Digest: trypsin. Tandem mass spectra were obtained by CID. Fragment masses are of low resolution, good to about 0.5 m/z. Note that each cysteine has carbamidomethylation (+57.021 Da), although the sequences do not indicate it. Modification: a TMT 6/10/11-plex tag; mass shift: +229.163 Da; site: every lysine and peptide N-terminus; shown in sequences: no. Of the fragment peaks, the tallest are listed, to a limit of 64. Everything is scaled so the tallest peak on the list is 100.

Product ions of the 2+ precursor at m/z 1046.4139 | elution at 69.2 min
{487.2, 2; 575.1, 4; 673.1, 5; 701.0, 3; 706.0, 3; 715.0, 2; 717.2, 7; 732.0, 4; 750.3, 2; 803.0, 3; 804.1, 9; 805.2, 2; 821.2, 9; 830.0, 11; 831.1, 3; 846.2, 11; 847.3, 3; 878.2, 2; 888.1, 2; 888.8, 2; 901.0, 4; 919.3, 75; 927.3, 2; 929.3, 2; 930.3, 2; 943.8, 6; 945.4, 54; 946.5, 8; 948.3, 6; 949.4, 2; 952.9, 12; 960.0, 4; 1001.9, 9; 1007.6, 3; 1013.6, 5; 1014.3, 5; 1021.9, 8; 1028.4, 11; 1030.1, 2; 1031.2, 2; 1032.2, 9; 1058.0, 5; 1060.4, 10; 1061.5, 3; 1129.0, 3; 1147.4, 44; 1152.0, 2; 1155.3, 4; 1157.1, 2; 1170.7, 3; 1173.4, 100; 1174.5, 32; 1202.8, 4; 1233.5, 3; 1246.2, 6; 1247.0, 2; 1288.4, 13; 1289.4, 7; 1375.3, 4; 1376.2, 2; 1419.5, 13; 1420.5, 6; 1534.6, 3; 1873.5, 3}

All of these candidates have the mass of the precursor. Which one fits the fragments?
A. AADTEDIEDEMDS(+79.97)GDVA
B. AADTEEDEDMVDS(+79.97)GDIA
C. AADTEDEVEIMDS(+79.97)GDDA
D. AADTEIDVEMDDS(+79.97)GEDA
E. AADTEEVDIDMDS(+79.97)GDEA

AADTEEVDIDMDS(+79.97)GDEA (E). b and y ion matches: 5 for A, 6 for B, 5 for C, 11 for D and 17 for E.

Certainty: 0.99
Fragment assignments: b(3) at 487.2; y(6)-H3PO4 at 575.1; y(6) at 673.1; y(7)-H3PO4 at 706.0; b(5) at 717.2; y(7) at 804.1; y(7) isotope at 805.2; y(8)-H3PO4 at 821.2; b(6) at 846.2; b(6) isotope at 847.3; y(8) at 919.3; b(7)-H2O at 927.3; b(7) at 945.4; b(7) isotope at 946.5; y(9)-H2O at 1014.3; y(9) at 1032.2; b(8) at 1060.4; b(8) isotope at 1061.5; y(10) at 1147.4; b(9)-H2O at 1155.3; b(9) at 1173.4; b(9) isotope at 1174.5; y(11) at 1246.2; y(11) isotope at 1247.0; b(10) at 1288.4; b(10) isotope at 1289.4; y(12) at 1375.3; y(12) isotope at 1376.2; b(11) at 1419.5; b(11) isotope at 1420.5; b(12) at 1534.6; b(15) at 1873.5